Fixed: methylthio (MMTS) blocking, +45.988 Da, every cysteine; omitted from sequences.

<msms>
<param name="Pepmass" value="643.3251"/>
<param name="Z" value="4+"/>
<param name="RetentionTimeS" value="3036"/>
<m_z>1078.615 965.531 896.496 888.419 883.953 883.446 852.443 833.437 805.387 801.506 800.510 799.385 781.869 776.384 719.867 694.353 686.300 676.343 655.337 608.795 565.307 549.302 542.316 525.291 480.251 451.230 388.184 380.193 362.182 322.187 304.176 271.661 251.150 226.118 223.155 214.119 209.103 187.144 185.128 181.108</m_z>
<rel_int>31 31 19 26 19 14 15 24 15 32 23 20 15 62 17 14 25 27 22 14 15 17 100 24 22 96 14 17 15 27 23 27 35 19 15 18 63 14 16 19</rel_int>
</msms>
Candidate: HLEAPQETINQFQYITDPNRR [high]
Modified residues: none
Monoisotopic mass: 2569.2673 Da
Error: +1.5 ppm
Explained intensity: 52%
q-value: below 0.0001
Protein match: Arylsulfatase B-like (LOC103517846, A0A1S3DG86)
Precursor neutral mass: 2569.271 Da
Fragment ions: 223.16 -> a2; 226.12 -> b4++; 251.15 -> b2; 271.66 -> y4++; 362.18 -> b3-H2O; 380.19 -> b3; 451.23 -> b4; 525.29 -> y4-NH3; 542.32 -> y4; 655.34 -> y10++; 676.34 -> b6; 776.38 -> y12++; 799.39 -> b20+++; 805.39 -> b7; 883.45 -> y14++; 883.95 -> y14++ iso1; 888.42 -> b8-H2O

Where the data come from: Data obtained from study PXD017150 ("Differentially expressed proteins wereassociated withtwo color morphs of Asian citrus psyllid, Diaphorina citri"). The biological source of the sample is Diaphorina citri. The digest was prepared with trypsin. Instrument of acquisition: Q Exactive.